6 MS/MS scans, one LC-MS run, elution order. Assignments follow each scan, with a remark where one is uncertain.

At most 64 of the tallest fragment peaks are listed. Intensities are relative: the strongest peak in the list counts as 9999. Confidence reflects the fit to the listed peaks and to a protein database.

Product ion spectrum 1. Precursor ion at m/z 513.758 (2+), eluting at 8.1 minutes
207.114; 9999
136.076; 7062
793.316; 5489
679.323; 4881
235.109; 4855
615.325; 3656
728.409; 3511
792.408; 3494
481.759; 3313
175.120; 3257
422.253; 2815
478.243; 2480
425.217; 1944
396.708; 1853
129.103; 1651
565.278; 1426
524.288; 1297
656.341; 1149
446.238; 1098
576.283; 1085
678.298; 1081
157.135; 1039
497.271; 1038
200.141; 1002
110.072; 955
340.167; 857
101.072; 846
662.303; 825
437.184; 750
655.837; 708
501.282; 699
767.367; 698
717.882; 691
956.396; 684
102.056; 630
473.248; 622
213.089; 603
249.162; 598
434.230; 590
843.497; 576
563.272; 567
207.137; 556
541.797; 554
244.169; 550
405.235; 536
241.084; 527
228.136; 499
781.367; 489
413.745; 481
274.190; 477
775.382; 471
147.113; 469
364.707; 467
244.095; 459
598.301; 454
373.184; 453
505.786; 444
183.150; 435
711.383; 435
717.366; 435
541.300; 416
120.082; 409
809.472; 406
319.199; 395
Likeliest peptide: no peptide assigned

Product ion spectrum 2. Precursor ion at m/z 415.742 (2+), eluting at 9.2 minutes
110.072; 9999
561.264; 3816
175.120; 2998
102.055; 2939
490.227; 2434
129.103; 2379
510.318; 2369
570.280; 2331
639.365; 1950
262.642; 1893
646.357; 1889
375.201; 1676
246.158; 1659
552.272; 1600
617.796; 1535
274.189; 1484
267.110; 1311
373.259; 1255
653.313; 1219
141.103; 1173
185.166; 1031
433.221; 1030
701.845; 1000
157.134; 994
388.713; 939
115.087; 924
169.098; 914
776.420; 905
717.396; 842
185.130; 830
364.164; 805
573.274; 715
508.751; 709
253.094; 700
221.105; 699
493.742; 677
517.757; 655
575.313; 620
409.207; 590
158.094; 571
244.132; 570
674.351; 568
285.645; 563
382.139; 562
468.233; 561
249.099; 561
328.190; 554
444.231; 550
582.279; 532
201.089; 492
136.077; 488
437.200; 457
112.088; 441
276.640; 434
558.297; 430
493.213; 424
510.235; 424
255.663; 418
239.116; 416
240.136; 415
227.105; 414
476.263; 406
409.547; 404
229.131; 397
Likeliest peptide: LAAGTEIR - moderate, 75%
Annotated peaks: 175.120 is y1, 575.313 is y5, 646.357 is y6, 717.396 is y7, 185.130 is b2, 158.094 is y1-17, 558.297 is y5-17, 157.134 is a2, 102.055 is E immonium, 112.088 is R-17 immonium
Probably co-isolated: EFRHLADEAR, charge 3, m/z 415.21; its peaks: 246.158 is y2, 375.201 is y3, 433.221 is b3, 490.227 is y4, 561.264 is y5, 570.280 is b4, 674.351 is y6

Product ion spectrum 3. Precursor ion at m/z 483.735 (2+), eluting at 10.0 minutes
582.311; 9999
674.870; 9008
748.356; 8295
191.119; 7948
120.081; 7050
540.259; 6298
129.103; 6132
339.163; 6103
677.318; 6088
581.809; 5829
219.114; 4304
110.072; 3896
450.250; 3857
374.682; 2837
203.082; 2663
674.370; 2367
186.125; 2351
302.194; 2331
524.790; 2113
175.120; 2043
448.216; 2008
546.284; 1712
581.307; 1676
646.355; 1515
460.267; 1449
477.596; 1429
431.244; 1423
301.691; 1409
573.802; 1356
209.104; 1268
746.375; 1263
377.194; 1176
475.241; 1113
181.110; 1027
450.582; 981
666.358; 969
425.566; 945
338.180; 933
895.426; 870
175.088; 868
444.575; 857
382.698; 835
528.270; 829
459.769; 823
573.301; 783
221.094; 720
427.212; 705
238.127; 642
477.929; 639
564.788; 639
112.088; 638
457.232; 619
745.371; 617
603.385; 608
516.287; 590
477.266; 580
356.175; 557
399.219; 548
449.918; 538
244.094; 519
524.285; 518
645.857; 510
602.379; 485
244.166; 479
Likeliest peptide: no peptide assigned

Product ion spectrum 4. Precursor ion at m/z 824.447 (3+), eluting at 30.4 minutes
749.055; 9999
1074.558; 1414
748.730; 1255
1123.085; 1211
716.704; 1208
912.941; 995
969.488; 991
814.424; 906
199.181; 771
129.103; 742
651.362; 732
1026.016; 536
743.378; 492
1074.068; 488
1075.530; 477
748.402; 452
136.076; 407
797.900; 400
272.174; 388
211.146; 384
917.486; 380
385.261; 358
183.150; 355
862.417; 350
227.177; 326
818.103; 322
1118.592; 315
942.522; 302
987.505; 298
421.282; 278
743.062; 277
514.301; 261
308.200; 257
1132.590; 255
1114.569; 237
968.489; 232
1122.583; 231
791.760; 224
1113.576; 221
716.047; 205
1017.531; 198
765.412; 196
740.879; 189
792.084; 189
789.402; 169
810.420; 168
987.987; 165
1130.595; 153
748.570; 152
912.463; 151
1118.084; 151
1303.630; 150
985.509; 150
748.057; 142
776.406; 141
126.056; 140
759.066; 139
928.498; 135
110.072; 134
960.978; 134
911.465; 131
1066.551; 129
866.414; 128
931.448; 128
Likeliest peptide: unidentified
Part of the spectrum fits: LLPPIITENYGQWKYHEIPR, charge 3, m/z 823.11; its peaks: 227.177 is b2, 272.174 is y2, 421.282 is b4, 514.301 is y4, 651.362 is y5, 814.424 is y6, 942.522 is y7

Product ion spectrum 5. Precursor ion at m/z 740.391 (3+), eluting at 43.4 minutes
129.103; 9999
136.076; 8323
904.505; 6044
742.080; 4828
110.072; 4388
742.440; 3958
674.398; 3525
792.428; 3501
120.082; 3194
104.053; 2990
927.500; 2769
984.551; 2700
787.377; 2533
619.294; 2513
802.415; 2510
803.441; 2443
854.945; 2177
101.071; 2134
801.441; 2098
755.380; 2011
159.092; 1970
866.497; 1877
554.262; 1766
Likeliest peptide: unassigned

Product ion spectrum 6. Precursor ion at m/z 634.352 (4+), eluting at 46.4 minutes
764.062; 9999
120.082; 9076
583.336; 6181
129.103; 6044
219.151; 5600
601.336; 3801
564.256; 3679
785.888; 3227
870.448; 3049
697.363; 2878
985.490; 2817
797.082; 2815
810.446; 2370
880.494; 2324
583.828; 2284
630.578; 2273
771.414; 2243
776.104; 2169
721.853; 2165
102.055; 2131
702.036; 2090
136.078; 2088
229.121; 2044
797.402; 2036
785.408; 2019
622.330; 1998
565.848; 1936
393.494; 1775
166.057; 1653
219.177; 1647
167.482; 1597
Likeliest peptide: not identified

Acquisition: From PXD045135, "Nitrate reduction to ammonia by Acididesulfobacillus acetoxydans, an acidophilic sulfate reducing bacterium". The sample analysed here came from Acididesulfobacillus acetoxydans. Digested with trypsin. Fragmentation by HCD; spectra measured on Orbitrap Exploris 480.